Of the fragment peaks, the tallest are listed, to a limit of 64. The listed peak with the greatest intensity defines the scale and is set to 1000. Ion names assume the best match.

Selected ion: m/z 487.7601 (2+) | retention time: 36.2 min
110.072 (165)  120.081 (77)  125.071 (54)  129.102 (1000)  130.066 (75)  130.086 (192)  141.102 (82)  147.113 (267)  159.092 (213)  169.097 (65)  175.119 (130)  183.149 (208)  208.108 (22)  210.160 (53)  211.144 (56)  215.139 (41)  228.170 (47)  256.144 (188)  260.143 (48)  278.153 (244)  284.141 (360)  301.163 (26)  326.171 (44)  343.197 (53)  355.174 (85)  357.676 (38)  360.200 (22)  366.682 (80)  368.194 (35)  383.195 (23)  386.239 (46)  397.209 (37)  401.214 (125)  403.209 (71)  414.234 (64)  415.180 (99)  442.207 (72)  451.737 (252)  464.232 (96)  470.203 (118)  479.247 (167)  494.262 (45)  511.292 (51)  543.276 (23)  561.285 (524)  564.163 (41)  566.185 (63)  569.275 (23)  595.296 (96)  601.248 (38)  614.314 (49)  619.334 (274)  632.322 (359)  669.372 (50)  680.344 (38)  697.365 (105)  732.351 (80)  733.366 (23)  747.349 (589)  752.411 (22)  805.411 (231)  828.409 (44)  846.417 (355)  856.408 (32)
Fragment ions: y(1)+ 147.113 | y(2)+ 278.153 | y(3)+ 464.232 | y(4)+ 561.285 | y(5)+ 632.322 | y(6)+ 747.349 | y(7)+ 846.417 | b(2)+ 228.170 | b(3)+ 343.197 | b(4)+ 414.234 | b(5)+ 511.292 | b(5)++ 256.144 | b(6)+ 697.365 | b(7)+ 828.409 | y(1)-H2O+ 129.102 | y(1)-NH3+ 130.086 | y(2)-H2O+ 260.143 | y(4)-H2O+ 543.276 | b(2)-H2O+ 210.160 | b(2)-NH3+ 211.144 | b(3)-NH3+ 326.171 | b(4)-NH3+ 397.209 | b(5)-NH3+ 494.262 | b(6)-NH3+ 680.344 | a(4)+ 386.239 | a(6)+ 669.372 | parent-NH3++ 479.247 | int. AP-CO 141.102 | int. AP 169.097 | int. PW 284.141 | int. APW 355.174 | int. VDAP 383.195 | int. PWM 415.180 | int. DAPW 470.203 | immonium W 159.092
Top hit: KVDAPWMK, probability 99%
Monoisotopic mass: 973.5055 Da; Precursor error: +0.1 ppm; Explained intensity: 70%; Order taken from the database: none

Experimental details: organism=Homo sapiens. Ion dissociation was performed by HCD.